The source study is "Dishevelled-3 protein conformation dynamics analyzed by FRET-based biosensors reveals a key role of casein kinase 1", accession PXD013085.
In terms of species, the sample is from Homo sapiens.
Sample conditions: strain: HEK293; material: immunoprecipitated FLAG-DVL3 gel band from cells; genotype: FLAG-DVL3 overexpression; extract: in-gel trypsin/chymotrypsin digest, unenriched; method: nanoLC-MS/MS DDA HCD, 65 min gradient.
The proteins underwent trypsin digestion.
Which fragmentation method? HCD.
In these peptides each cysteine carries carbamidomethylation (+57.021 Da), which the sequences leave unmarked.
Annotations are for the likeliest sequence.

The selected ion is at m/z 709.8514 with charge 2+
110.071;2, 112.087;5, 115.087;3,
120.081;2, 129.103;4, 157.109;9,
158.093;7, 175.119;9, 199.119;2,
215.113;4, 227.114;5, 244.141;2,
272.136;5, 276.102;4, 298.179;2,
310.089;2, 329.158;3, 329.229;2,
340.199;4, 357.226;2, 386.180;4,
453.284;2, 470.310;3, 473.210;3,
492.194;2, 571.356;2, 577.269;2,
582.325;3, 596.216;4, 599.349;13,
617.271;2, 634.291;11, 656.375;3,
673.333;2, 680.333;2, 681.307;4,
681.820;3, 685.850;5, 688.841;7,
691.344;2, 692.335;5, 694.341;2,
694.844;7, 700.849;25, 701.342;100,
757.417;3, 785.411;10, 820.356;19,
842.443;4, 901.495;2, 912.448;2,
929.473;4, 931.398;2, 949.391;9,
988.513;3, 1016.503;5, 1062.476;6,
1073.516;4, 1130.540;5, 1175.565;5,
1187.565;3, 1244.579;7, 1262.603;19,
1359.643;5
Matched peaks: y1 +R 175.119; y7 577.269; y8 +G 634.291; y10 +GE 820.356; y11 +E 949.391; y12 +L 1062.476; y13 +L 1175.565; y14 +S 1262.603; b2 +RS 244.141; b3 +L 357.226; b4 +L 470.310; b5 +E 599.349; b6 +G 656.375; b7 +E 785.411; b8 +G 842.443; b9 +S 929.473; b10 +S 1016.503; b11 +G 1073.516; b12 +G 1130.540; b13 +G 1187.565; b14 +G 1244.579; y1-H2O 157.109; y1-NH3 158.093; y2-NH3 215.113; y3-NH3 272.136; y4-NH3 329.158; y5-NH3 386.180; y6-NH3 473.210; y8-NH3 617.271; y11-H2O 931.398; b2-NH3 227.114; b3-NH3 340.199; b4-NH3 453.284; b5-NH3 582.325; b9-NH3 912.448; a3 329.229; a5 571.356; a7 757.417; a10 988.513; precursor-H2O^2 700.849; precursor-NH3^2 701.342; imm. R-NH3 112.087
Rank 1: RSLLEGEGSSGGGGR
Probability: 99%
Modifications: none; Elemental formula: C55H95N21O23; Calculated mass: 1417.6910 Da; Matched intensity: 82%; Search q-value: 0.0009; Source protein: Keratin, type I cytoskeletal 10 (KRT10, P13645); Neutral mass: 1417.688 Da; Cleavage: one end was not made by the enzyme